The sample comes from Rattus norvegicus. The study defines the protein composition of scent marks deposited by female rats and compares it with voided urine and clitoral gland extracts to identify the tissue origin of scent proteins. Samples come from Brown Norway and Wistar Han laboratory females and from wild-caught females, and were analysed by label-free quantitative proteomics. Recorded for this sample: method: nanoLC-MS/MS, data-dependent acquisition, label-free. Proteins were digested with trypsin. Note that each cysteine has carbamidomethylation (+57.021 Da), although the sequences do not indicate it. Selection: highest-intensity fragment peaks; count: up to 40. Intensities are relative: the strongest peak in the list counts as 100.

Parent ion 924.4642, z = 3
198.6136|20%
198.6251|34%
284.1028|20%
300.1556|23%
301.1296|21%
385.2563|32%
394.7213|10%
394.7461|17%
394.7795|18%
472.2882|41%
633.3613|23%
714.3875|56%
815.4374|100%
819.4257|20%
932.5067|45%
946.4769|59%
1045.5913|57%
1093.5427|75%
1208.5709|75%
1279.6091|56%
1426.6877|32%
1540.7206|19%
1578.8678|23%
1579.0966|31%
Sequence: KEYVIGELIWNFADFMTNQSPLR
Posterior probability: 0.99
Calculated mass: 2770.3789 Da; Intensity explained: 81%; Observed mass: 2770.371 Da
Explained peaks: 385.2563 [y3], 472.2882 [y4], 714.3875 [y6], 815.4374 [y7], 946.4769 [y8], 1093.5427 [y9], 1208.5709 [y10], 1279.6091 [y11], 1426.6877 [y12], 1540.7206 [y13], 633.3613 [b5], 819.4257 [b7], 932.5067 [b8], 1045.5913 [b9], 300.1556 [IGE internal], 301.1296 [WN internal]